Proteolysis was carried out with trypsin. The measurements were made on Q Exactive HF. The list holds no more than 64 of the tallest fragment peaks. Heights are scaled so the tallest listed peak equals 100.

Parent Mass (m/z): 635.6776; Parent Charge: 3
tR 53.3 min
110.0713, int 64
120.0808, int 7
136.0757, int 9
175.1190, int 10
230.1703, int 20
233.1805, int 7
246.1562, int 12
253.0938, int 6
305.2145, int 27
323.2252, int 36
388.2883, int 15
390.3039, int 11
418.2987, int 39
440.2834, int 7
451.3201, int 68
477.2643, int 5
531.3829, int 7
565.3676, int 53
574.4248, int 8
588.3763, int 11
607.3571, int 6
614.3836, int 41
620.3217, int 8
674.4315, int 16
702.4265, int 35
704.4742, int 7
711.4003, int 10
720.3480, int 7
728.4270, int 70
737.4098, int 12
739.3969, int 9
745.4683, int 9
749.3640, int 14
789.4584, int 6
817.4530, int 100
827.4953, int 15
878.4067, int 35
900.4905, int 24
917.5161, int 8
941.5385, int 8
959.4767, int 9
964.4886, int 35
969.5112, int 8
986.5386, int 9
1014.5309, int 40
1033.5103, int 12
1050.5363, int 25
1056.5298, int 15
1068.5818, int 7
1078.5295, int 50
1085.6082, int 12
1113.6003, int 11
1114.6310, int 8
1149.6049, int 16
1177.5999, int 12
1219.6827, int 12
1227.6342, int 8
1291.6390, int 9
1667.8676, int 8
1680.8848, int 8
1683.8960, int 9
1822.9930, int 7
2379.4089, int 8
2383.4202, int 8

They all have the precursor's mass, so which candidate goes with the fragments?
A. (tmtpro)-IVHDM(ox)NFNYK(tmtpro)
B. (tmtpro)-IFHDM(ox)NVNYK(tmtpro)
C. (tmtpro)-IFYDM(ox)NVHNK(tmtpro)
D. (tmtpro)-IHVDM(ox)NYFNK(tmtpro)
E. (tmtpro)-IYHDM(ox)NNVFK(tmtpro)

Answer: B ((tmtpro)-IFHDM(ox)NVNYK(tmtpro)). Count the b and y ions that match: 6 for A, 13 for B, 6 for C, 3 for D and 2 for E.

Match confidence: firm, 99%
Fragment ions: {"110.0713": "imm. H", "120.0808": "imm. F", "136.0757": "imm. Y", "253.0938": "int. HD", "305.2145": "tag ion", "390.3039": "a(1)", "418.2987": "b(1)", "451.3201": "y(1)", "565.3676": "b(2)", "614.3836": "y(2)", "674.4315": "a(3)", "702.4265": "b(3)", "711.4003": "y(3)-NH3", "728.4270": "y(3)", "789.4584": "a(4)", "817.4530": "b(4)", "827.4953": "y(4)", "900.4905": "b(5)-CH4SO", "941.5385": "y(5)", "964.4886": "b(5)", "1014.5309": "b(6)-CH4SO", "1050.5363": "a(6)", "1078.5295": "b(6)", "1113.6003": "b(7)-CH4SO", "1149.6049": "a(7)", "1177.5999": "b(7)", "1291.6390": "b(8)"}